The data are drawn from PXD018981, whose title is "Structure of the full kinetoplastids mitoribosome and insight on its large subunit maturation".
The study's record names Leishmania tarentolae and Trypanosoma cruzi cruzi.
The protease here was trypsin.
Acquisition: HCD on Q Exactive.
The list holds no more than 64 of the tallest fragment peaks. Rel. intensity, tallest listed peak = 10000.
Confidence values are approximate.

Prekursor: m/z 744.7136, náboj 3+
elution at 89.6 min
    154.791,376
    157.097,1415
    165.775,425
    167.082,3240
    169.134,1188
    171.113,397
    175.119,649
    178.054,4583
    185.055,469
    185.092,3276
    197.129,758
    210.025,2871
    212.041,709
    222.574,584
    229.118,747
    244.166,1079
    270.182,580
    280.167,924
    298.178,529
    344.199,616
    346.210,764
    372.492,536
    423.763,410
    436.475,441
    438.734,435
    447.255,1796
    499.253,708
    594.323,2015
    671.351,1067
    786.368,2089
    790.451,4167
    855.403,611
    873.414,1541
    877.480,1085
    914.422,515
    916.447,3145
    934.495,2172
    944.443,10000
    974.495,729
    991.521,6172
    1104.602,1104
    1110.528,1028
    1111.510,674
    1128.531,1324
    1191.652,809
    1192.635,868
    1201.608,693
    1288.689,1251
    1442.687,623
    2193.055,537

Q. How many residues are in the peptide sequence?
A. 22 residues long.

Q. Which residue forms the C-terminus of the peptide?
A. Lysine [K].

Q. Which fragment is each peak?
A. 157.097 [int. PS-CO], 167.082 [int. PS-H2O], 169.134 [int. PV-CO], 171.113 [int. LG], 185.092 [int. PS], 197.129 [int. PV], 229.118 [int. ID], 280.167 [int. PSL-H2O], 298.178 [int. PSL], 344.199 [int. PVF], 346.210 [y3], 447.255 [y4], 499.253 [int. PSLGGS], 594.323 [y5], 671.351 [b6], 786.368 [b7], 790.451 [y7], 855.403 [b8-H2O], 873.414 [b8], 877.480 [y8], 916.447 [a9], 934.495 [y9], 944.443 [b9], 974.495 [y10-NH3], 991.521 [y10], 1104.602 [y11], 1110.528 [b11-H2O], 1111.510 [b11-NH3], 1128.531 [b11], 1191.652 [y12], 1288.689 [y13], 1442.687 [b15]

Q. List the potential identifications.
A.
- SERGQIDSAPSLGGSPVFTQAK | 0.99

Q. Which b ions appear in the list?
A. b6, b7, b8, b9, b11 and b15.

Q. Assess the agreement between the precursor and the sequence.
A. Using the theoretical m/z of 744.7134, one obtains an error of +0.3 ppm.

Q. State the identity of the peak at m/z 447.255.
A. The peak at m/z 447.255 is assigned to y4, which represents the last 4 residues (TQAK), charge 1+.

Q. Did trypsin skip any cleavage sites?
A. Yes, 1: after R3.